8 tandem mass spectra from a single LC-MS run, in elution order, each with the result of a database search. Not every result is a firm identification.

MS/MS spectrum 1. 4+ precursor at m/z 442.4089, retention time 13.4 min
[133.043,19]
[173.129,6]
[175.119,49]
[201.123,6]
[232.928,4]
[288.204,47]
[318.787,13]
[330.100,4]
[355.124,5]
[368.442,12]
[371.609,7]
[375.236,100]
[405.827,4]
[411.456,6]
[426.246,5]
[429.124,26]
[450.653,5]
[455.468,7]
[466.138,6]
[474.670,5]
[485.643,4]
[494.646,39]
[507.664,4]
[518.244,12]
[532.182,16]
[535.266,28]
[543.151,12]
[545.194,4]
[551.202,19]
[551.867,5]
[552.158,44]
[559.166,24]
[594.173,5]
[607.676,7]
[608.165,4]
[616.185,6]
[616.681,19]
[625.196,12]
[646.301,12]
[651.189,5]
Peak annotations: none
Peptide: no peptide assigned
Observed mass: 1765.606 Da

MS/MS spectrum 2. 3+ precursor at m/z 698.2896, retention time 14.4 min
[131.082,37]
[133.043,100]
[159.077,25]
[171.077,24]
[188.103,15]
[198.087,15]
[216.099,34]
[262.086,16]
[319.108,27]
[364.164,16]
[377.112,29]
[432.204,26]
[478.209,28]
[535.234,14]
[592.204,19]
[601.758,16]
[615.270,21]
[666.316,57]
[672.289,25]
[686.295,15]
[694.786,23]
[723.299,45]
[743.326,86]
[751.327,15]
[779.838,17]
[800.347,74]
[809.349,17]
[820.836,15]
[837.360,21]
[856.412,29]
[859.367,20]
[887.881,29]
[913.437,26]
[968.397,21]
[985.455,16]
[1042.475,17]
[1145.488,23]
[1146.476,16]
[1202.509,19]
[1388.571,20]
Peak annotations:
y3	364.164
y4	478.209
y5	672.289
y6	743.326
y7	800.347
y8	913.437
y9	1042.475
y10	1202.509
y10(2+)	601.758
y12(2+)	723.299
y13(2+)	779.838
y14(2+)	837.360
y15(2+)	887.881
b2	159.077
b3	319.108
a2	131.082
C[Carbamidomethyl]T internal	262.086
C[Carbamidomethyl]TD internal	377.112
imm(C(cam))	133.043
Peptide: TGC[Carbamidomethyl]TDINEC[Carbamidomethyl]EIGAH[Carbamidomethyl]NC[Carbamidomethyl]GK (0.35); [Carbamidomethyl]-TGC[Carbamidomethyl]TDINEC[Carbamidomethyl]EIGAHNC[Carbamidomethyl]GK (0.25); TGC[Carbamidomethyl]TD[Carbamidomethyl]INEC[Carbamidomethyl]EIGAHNC[Carbamidomethyl]GK (0.05); TGC[Carbamidomethyl]TDINEC[Carbamidomethyl]E[Carbamidomethyl]IGAHNC[Carbamidomethyl]GK (0.05)
Observed mass: 2091.847 Da

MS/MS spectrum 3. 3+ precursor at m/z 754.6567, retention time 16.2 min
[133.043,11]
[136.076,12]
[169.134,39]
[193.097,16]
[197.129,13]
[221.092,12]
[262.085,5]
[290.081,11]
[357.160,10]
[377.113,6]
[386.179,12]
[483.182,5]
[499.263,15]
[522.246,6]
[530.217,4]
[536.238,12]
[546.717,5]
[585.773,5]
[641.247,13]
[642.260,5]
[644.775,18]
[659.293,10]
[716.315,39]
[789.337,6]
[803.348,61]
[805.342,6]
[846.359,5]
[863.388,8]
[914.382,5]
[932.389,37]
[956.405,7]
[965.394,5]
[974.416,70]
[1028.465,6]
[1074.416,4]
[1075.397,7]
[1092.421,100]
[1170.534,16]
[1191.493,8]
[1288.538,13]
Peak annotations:
y4	386.179
y5	499.263
y6	659.293
y7	716.315
y8	803.348
y9	932.389
y10	1092.421
y10(2+)	546.717
y11	1191.493
y12	1288.538
y12(2+)	644.775
b2	221.092
b7	789.337
b8	846.359
b9	974.416
b10(2+)	536.238
b11	1170.534
b11(2+)	585.773
y9-18	914.382
y10-18	1074.416
y10-17	1075.397
b9-18	956.405
a2	193.097
PV-28 internal	169.134
PV internal	197.129
C[Carbamidomethyl]E-28 internal	262.085
C[Carbamidomethyl]E internal	290.081
PVC[Carbamidomethyl] internal	357.160
C[Carbamidomethyl]ES internal	377.113
imm(C(cam))	133.043
imm(Y)	136.076
Peptide: GYIGTHC[Carbamidomethyl]GQPVC[Carbamidomethyl]ESGC[Carbamidomethyl]LN[Ammonia-loss]GGR (0.70)
Observed mass: 2260.948 Da

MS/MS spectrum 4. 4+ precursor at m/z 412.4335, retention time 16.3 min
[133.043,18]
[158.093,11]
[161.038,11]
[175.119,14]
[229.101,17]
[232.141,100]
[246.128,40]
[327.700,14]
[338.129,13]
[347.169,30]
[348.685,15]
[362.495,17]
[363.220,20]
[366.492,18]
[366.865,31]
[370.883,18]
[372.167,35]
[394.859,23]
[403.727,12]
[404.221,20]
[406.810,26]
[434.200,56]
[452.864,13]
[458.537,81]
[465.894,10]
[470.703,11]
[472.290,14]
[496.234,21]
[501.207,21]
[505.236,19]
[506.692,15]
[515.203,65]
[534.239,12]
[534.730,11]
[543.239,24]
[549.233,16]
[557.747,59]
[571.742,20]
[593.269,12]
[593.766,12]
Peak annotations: none
Peptide: none found
Observed mass: 1645.705 Da

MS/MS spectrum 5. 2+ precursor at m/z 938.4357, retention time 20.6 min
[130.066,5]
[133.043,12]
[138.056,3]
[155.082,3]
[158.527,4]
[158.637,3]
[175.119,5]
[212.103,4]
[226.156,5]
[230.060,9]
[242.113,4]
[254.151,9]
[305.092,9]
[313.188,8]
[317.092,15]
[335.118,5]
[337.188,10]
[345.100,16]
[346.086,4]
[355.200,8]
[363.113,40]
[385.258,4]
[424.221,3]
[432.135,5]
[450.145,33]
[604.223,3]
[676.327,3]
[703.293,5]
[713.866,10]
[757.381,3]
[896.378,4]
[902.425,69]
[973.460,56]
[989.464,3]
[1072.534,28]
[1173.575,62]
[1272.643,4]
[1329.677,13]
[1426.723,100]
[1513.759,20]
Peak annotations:
y1	175.119
y3	385.258
y5	676.327
y7	902.425
y8	973.460
y9	1072.534
y10	1173.575
y11	1272.643
y12	1329.677
y13	1426.723
y13(2+)	713.866
y14	1513.759
y14(2+)	757.381
b2	363.113
b3	450.145
b5	604.223
b6	703.293
b2-18	345.100
b3-18	432.135
a1	133.043
a2	335.118
PG internal	155.082
SPG internal	242.113
PGV internal	254.151
PGVT internal	355.200
Peptide: C[Carbamidomethyl]W[Oxidation]SPGVTVAPEMC[Carbamidomethyl]PIR (0.90)
Mods: carbamidomethylation on C1, oxidation on W2 and carbamidomethylation on C13; Formula: C80H126N22O24S3; Theoretical neutral mass: 1874.8477 Da; Protein: Fibrillin-1 (FBN1, P35555); Organism: Homo sapiens; Observed mass: 1874.857 Da

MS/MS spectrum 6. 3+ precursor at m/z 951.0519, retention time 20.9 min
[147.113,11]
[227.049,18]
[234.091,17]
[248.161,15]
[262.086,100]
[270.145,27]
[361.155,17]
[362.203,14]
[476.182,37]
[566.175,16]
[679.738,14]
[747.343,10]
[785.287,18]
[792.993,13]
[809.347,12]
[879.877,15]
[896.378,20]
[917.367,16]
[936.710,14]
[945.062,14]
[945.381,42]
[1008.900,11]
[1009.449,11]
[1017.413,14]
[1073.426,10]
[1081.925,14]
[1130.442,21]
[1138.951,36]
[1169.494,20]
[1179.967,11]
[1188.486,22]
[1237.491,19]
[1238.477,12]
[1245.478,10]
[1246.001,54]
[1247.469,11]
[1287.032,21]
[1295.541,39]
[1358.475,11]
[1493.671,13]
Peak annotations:
y1	147.113
y2	248.161
y3	362.203
y7	809.347
y8	896.378
y10	1169.494
y13	1493.671
y13(2+)	747.343
y17(2+)	1017.413
y18(2+)	1081.925
y19(2+)	1138.951
y20(2+)	1188.486
y21(2+)	1246.001
y22(2+)	1295.541
y23(3+)	917.367
b2	262.086
b3	361.155
b4	476.182
b11	1358.475
y17-17(2+)	1008.900
y18-17(2+)	1073.426
y19-17(2+)	1130.442
y20-17(2+)	1179.967
y21-17(2+)	1237.491
y22-17(2+)	1287.032
a2	234.091
precursor-17(3+)	945.381
Peptide: TC[Carbamidomethyl]VDVNEC[Carbamidomethyl]DLNPNIC[Carbamidomethyl]LSGTC[Carbamidomethyl]ENTK plus a potassium ion in place of a proton (+37.956 Da), site not determined (0.90)
Protein: Fibrillin-1 (FBN1, P35555); Organism: Homo sapiens; Observed mass: 2850.134 Da

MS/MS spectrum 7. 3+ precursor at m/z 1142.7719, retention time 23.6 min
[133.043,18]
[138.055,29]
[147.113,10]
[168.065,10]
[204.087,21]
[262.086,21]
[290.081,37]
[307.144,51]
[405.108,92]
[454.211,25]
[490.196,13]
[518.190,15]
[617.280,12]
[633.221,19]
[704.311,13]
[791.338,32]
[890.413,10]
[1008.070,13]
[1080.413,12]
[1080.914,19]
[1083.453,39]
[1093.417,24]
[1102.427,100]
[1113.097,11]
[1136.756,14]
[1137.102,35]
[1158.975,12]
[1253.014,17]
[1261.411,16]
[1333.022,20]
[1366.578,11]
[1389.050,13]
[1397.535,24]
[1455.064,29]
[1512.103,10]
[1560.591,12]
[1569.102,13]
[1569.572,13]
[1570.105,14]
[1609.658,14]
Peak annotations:
y1	147.113
y2	307.144
y3	454.211
y4	617.280
y5	704.311
y6	791.338
y7	890.413
y11	1366.578
y14	1609.658
y19(2+)	1102.427
y20(2+)	1158.975
y22(2+)	1253.014
y23(2+)	1333.022
y24(2+)	1397.535
y25(2+)	1455.064
y26(3+)	1008.070
y27(2+)	1569.102
b2	290.081
b3	405.108
b4	518.190
b5	633.221
y19-18(2+)	1093.417
y24-17(2+)	1389.050
y27-17(2+)	1560.591
a1	133.043
a2	262.086
a4	490.196
precursor-18(3+)	1136.756
precursor-17(3+)	1137.102
Peptide: C[Carbamidomethyl]EDIDEC[Carbamidomethyl]STIPGIC[Carbamidomethyl]EGGEC[Carbamidomethyl]TNTVSSYFC[Carbamidomethyl]K and a calcium ion in place of two protons (+37.947 Da), position not fixed by the fragments (0.90)
Protein: Fibrillin-1 (FBN1, P35555); Organism: Homo sapiens; Observed mass: 3425.294 Da

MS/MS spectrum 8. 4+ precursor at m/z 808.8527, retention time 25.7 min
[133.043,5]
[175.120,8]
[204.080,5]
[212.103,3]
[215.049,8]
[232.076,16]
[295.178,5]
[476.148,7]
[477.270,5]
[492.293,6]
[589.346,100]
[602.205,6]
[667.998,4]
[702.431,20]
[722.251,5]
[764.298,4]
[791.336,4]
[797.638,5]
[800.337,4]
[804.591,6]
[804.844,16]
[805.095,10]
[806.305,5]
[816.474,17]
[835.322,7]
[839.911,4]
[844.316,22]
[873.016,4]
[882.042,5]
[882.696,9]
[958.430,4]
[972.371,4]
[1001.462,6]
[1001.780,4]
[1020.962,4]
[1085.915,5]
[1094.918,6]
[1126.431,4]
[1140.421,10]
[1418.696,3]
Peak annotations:
y1	175.120
y4	492.293
y5	589.346
y5(2+)	295.178
y6	702.431
y7	816.474
y8(2+)	477.270
y12	1418.696
y17(3+)	667.998
b2	232.076
b4	476.148
a2	204.080
precursor-17(4+)	804.591
PN internal	212.103
imm(C(cam))	133.043
precursor-17(4+) iso1	804.844
precursor-17(4+) iso2	805.095
Peptide: AC[Carbamidomethyl]EDIDEC[Carbamidomethyl]SLPNIC[Carbamidomethyl]VFGTC[Carbamidomethyl]HNLPGLFR plus a potassium ion in place of a proton (+37.956 Da), site not determined (0.40)
Observed mass: 3231.382 Da

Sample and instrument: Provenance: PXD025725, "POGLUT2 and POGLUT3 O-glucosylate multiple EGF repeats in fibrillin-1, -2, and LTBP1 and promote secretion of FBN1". The biological source of the sample is Homo sapiens. The sample: strain: HEK293T; material: recombinant protein purified from conditioned medium; genotype: wild type; protein: FBN1 N-terminal fragment. Protein digestion was performed with trypsin. The mass spectrometer used was Q Exactive, with HCD as the fragmentation method.